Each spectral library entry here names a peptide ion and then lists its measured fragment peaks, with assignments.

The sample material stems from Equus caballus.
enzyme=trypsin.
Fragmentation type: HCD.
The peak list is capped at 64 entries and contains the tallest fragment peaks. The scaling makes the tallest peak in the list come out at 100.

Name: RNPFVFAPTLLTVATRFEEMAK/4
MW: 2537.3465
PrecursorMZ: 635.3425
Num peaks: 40
181.098 13 int PT-H2O
187.145 7 int TL-CO
199.108 11 int PT
201.125 6 y2-NH3
215.138 6 int TL
218.149 8 y2
226.118 6
226.838 100
226.870 48
244.141 8
258.146 6
271.152 18 b2
294.182 11 int PTL-H2O
312.191 7 int PTL
349.191 6 y3
457.056 6
515.273 17 b4
527.099 6
527.293 10
586.346 14 a5
614.341 50 b5
642.334 7
648.088 5
697.402 10
698.374 15 y12^2
733.417 14 a6
754.912 11 y13^2
761.412 29 b6
804.450 16 a7
805.442 15 y14^2
809.228 5
810.934 6
832.449 23 b7
853.963 17 y15^2
1082.530 16 y9
1229.642 5
1282.651 15 y11
1283.674 6
1395.728 7 y12
1821.160 5
How sure: 0.99

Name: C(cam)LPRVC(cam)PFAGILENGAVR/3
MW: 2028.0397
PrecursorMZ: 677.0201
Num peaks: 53
155.082 13
155.118 15
158.093 13 y1-NH3
164.109 10
171.113 14 int GI
173.129 21
175.119 35 y1
178.065 20
183.113 13
199.181 14 int IL-CO
201.125 22
212.139 9
226.117 9
226.155 13
226.860 100
227.175 9 int IL
243.135 10 int LE
246.127 92 a2
257.163 12 y2-NH3
265.117 12
274.121 20 b2
336.028 9
348.185 10
354.149 10
394.197 13
429.208 10
485.272 11
501.756 14
513.264 13 int PRVC(cam)
514.260 11
516.290 41 y5
524.284 11
527.278 13 b4
555.293 10
628.318 12
642.391 11
645.329 69 y6
695.367 16
729.393 30
732.369 11
758.414 98 y7
786.377 32 b6
878.477 42 y16^2
915.484 11
928.523 65 y9
999.553 26 y10
1002.485 19
1101.554 12 b9
1130.560 14 a10
1158.555 54 b10
1160.623 12
1243.655 11
1560.699 12
How sure: 0.99

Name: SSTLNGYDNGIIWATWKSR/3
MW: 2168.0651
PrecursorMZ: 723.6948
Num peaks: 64
155.119 13
159.092 59 imm. W
166.086 13
169.134 11
171.077 10
171.113 11 int GI
172.073 10 int NG
172.109 10
173.129 31
175.119 43 y1
185.092 11
185.165 16
187.144 48 int TL-CO
193.098 12
197.129 12 int TL-H2O
199.181 10
201.123 13
204.135 11
212.104 13
215.140 18 int TL
216.097 10
218.149 11
226.835 65
226.867 62
228.134 11 int LN
240.098 28
240.134 23
258.108 80 b3-H2O
262.152 23 y2
275.171 19
276.119 14 b3
283.175 10
285.156 12 int LNG
287.099 17 int DNG
371.191 12 b4-H2O
390.244 15 y3
450.163 12 int NGYD
467.749 12 y7^2
551.316 15
576.328 20 y4
604.202 15
671.419 15
677.380 42 y5
688.300 15
700.255 11
702.040 11
748.409 62 y6
784.431 13
833.919 16 y14^2
882.428 10 y15-NH3^2
891.445 11
934.490 100 y7
948.540 10
1040.534 13
1047.570 86 y8
1052.474 10
1109.493 33
1110.478 14
1160.647 14 y9
1217.671 12 y10
1218.705 11
1332.718 10
1446.775 10 y12
1447.772 10 y12 isotope
How sure: 0.99

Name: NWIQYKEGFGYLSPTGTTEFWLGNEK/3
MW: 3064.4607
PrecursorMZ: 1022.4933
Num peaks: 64
226.850 45
238.120 8
239.081 6
240.134 7
242.150 11 int IQ
256.104 11
258.145 15 y2-H2O
268.129 6
272.175 7
273.134 100 a2
276.155 6 y2
283.118 12 b2-H2O
284.102 13 b2-NH3
285.156 7 int LGN
292.166 7 int YK
301.129 81 b2
339.166 19
357.179 7 int PTGT
373.165 7
378.166 6 int TEF
390.199 10 y3
397.183 9 b3-NH3
412.187 6
414.213 46 b3
430.194 6 y4-NH3
447.219 48 y4
519.250 6
542.273 10 b4
543.269 6
560.304 35 y5
569.261 7
587.266 8 int PTGTTE
682.319 15
705.336 9 b5
734.332 8
740.359 13 y13^2
746.383 29 y6
795.404 9
845.377 8
882.440 12
893.452 27 y7
920.430 6
945.446 7 b7-NH3
956.439 6
958.468 8
962.473 6 b7
1033.505 6
1045.489 8
1086.526 10
1123.540 17 y9
1138.543 6
1223.601 7
1224.583 14 y10
1263.613 6
1281.608 18 y11
1282.612 19 y11 isotope
1283.632 6
1382.661 12 y12
1383.652 13
1461.716 6
1462.697 9 y13-NH3
1479.710 39 y13
1566.729 15 y14
1567.743 18 y14 isotope
How sure: 0.99